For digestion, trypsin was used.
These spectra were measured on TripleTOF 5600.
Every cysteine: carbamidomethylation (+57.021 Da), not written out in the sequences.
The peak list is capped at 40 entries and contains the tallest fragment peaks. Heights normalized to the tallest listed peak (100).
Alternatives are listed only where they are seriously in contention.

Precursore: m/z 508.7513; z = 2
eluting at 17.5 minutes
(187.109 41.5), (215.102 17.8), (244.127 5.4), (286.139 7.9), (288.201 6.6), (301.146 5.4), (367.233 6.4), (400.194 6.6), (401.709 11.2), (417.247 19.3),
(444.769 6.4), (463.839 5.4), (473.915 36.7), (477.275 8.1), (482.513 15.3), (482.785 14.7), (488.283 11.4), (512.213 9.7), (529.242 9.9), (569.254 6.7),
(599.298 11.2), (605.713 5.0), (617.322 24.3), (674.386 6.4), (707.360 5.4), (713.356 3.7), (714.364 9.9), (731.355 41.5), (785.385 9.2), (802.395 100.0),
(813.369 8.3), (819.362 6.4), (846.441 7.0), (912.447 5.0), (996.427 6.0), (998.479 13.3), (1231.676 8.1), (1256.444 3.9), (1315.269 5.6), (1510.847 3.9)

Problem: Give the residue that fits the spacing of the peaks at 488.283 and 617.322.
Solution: Peak-to-peak difference 129.039; matches glutamate (E), residue mass 129.043.

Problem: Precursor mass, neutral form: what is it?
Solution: Take the m/z, subtract 1.00728, multiply what remains by 2, and you get 1015.488 Da.

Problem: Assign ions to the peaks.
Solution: 288.201 is y2, 417.247 is y3, 488.283 is y4, 617.322 is y5, 731.355 is y6, 802.395 is y7, 401.709 is y7(2+), 215.102 is b2, 286.139 is b3, 400.194 is b4, 529.242 is b5, 599.298 is y5-18, 713.356 is y6-18, 714.364 is y6-17, 785.385 is y7-17, 512.213 is b5-17, 187.109 is a2

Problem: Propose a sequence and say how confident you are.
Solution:
1. DVANEAEIR (0.99)

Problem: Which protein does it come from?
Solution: Phage protein (B6I68_00840, A0A2S6EE06), residues 39 to 47.

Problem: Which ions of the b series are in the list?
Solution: b2, b3, b4 and b5.

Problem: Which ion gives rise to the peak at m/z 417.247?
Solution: The peak at m/z 417.247 is y3: the last 3 residues (EIR), charge 1+.